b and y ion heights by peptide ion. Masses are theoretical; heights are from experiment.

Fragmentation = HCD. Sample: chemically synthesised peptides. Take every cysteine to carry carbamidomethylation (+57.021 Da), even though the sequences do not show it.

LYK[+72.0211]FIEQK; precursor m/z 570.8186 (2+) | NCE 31
147.113,1000 <y1>
275.171,154 <y2>
277.155,245 <b2>
404.214,193 <y3>
432.745,11 <y6^2+>
477.271,604 <b3>
514.277,455 <y7^2+>
517.298,362 <y4>
624.339,145 <b4>
664.366,479 <y5>
737.423,23 <b5>
864.483,813 <y6>
1027.546,232 <y7>

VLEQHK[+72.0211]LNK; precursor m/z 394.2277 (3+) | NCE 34
131.081,4 <y2^2+>
147.113,686 <y1>
213.160,203 <b2>
261.156,982 <y2>
304.164,7 <b5^2+>
342.202,16 <b3>
356.211,414 <y5^2+>
374.240,463 <y3>
404.222,11 <b6^2+>
420.240,55 <y6^2+>
484.762,159 <y7^2+>
541.304,244 <y8^2+>
574.356,1000 <y4>
607.320,33 <b5>
711.415,933 <y5>
839.473,238 <y6>
968.516,215 <y7>

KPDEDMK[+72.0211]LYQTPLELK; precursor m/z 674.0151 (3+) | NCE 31
147.113,981 <y1>
226.155,73 <b2>
260.197,349 <y2>
300.192,214 <y5^2+>
350.716,97 <y6^2+>
389.239,81 <y3>
458.708,231 <b7^2+>
496.277,142 <y8^2+>
502.324,79 <y4>
585.251,99 <b5>
599.376,749 <y5>
700.424,709 <y6>
711.334,174 <b11^2+>
716.292,472 <b6>
718.397,52 <y11^2+>
828.483,810 <y7>
916.408,1000 <b7>
991.546,649 <y8>
1029.492,864 <b8>
1104.630,190 <y9>
1192.555,243 <b9>